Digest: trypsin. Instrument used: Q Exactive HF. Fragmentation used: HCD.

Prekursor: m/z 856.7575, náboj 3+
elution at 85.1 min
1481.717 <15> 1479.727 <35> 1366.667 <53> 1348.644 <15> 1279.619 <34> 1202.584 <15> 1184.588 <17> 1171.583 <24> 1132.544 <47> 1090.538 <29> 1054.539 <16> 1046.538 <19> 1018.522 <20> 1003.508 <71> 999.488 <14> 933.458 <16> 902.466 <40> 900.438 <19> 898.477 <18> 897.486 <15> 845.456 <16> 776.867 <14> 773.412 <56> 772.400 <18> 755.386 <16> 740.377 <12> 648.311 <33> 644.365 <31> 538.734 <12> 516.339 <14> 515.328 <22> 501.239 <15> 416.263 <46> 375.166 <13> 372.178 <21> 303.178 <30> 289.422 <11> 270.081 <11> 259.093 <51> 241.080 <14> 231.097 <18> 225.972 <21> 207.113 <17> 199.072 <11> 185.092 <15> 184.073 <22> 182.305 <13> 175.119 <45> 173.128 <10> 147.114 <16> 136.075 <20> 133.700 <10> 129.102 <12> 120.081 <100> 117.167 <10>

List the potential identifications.
EEIFGPVMSVLSFETEEEVLQR (confidence 0.99)

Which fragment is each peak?
120.081 F immonium, 175.119 y1, 231.097 a2, 241.080 b2-H2O, 259.093 b2, 303.178 y2, 372.178 b3, 416.263 y3, 501.239 b4-H2O, 515.328 y4, 644.365 y5, 740.377 y12^2, 772.400 b7, 773.412 y6, 902.466 y7, 1003.508 y8, 1090.538 y19-NH3^2, 1132.544 y9, 1184.588 b11-H2O, 1279.619 y10, 1348.644 y11-H2O, 1366.667 y11, 1479.727 y12

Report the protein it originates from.
Putative aldehyde dehydrogenase family 9 member A1-B-like (F2P81_000868, A0A2U9BKI2), residues 414 to 435; number of other genes with the same peptide: 1.

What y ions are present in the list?
y1, y2, y3, y4, y5, y6, y7, y8, y9, y10, y11 and y12.

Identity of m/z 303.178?
Ion y2 is the peak at m/z 303.178: the last 2 residues (QR), charge 1+.

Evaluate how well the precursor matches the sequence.
Theoretical m/z = 856.7561, thus error = +1.6 ppm.